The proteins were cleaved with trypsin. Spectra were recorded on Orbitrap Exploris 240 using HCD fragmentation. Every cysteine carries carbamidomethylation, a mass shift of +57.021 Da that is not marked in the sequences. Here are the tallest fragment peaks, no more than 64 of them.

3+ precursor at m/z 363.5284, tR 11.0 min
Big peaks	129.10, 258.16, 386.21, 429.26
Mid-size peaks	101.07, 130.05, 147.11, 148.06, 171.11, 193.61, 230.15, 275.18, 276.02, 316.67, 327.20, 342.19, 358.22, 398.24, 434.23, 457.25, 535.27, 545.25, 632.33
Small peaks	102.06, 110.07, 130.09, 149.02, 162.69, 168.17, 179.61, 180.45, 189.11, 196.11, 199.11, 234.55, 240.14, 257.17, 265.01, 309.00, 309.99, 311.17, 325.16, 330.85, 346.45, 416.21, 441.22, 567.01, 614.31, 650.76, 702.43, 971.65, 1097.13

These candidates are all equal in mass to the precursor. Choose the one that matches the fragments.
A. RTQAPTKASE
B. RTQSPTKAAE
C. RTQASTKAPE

A, sequence RTQAPTKASE. Counting the matched b and y ions gives 10 for A, 5 for B and 8 for C.

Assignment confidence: secure, 99%
Annotated peaks: {"148.06": "y1+", "434.23": "y4+", "535.27": "y5+", "632.33": "y6+", "316.67": "y6++", "416.21": "y8++", "258.16": "b2+", "386.21": "b3+", "193.61": "b3++", "457.25": "b4+", "130.05": "y1-H2O+", "614.31": "y6-H2O+", "358.22": "a3+", "429.26": "a4+", "171.11": "int. PT-CO", "199.11": "int. PT", "230.15": "int. TK", "327.20": "int. PTK", "398.24": "int. APTK", "101.07": "immonium Q", "102.06": "immonium E"}